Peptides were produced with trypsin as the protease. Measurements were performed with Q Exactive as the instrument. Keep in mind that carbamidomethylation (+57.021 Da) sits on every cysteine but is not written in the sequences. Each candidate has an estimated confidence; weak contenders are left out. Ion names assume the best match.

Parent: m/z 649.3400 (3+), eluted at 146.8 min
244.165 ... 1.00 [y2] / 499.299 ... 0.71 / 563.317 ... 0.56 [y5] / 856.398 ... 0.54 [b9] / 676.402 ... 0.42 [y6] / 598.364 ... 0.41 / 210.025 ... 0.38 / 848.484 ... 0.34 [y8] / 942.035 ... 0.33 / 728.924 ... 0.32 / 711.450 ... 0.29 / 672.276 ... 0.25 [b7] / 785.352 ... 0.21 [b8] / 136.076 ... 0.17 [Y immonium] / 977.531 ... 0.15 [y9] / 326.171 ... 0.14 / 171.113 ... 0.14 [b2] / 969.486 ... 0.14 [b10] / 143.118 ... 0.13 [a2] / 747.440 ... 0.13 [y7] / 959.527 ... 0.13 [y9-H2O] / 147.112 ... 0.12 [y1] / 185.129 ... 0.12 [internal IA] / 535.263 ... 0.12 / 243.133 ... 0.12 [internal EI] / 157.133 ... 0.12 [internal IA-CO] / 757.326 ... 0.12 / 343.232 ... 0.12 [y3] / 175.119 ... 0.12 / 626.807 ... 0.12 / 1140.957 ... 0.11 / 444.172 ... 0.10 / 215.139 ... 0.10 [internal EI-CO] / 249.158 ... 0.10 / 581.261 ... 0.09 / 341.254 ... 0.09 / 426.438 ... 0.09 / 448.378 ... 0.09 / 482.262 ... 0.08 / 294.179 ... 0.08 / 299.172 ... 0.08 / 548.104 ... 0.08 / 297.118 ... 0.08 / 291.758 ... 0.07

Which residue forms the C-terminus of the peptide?
K, that is, lysine.

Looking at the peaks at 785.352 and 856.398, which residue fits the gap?
The distance between the peaks is 71.046, which fits the residue mass of alanine (A), 71.037.

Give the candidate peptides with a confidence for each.
VAGGEEEIAIETAIGYVPK
Reliability: confident, 99%
Runners-up: -